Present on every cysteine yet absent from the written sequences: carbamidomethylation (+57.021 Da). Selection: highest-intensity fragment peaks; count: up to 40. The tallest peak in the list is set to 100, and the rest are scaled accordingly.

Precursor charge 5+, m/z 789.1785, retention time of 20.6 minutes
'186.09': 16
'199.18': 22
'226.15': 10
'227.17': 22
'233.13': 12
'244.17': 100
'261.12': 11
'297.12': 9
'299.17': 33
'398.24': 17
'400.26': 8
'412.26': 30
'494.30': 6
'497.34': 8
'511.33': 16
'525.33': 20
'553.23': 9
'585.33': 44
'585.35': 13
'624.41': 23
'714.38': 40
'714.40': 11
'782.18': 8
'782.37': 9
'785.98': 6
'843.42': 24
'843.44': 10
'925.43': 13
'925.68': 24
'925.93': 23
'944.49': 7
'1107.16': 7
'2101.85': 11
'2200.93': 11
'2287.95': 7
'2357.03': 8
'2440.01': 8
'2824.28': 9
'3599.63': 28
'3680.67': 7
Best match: IIGQIVPYYEPM[Oxidation]YHHEDHPEIFVSSTEEGQGVPK
Certainty: probable, 90%
Other contenders: -
Mods: oxidation on M12; Matched intensity: 71%; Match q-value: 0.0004
Identified fragments:
int GQ	186.09
a2	199.18
y2-18	226.15
b2	227.17
int PY-28	233.13
y2	244.17
int PY	261.12
int IGQ	299.17
int GQIV	398.24
y4	400.26
b4	412.26
a5	497.34
b5	525.33
int PYYE	553.23
y6	585.33
b6	624.41
y7	714.38
y8	843.42
y9	944.49
b23	2824.28
b31	3599.63
b32-18	3680.67

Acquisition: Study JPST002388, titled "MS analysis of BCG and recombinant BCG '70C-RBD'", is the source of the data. Enzyme used for proteolysis: trypsin. Spectra from TripleTOF 5600.